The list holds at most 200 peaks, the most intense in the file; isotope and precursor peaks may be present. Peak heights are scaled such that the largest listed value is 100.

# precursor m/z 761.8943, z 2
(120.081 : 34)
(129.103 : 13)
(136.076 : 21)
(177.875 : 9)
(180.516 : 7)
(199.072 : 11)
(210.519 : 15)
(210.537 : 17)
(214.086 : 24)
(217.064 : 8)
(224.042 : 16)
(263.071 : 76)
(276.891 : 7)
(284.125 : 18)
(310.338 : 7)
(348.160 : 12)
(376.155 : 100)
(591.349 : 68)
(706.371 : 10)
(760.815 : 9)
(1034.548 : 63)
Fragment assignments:
591.35	y5
706.37	y6
1034.55	y9
263.07	b2
376.16	b3
129.10	y1-H2O
199.07	b2-CH4SO
348.16	a3
120.08	F immonium
Interpretation: M(+15.99)DLLSIQDPSFLK
Posterior probability: 90%
Lower-ranked matches: nothing close
Chemical formula: C68H111N15O22S | Calculated mass: 1521.7749 Da | Precursor error: -0.5 ppm | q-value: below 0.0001 | Protein: 1-deoxy-D-xylulose-5-phosphate synthase (dxs, P54523) | Residues: 1-13 | Protein's organism: Bacillus subtilis | Order not fixed by the main ion series: M1-D2, S5-Q7, P9-K13

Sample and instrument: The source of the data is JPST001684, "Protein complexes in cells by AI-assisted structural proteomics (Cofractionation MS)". In terms of species, the sample is from Bacillus subtilis subsp. subtilis str. 168. Sample conditions: strain: 168. Proteolytic enzyme: trypsin. Note that the instrument was Q Exactive.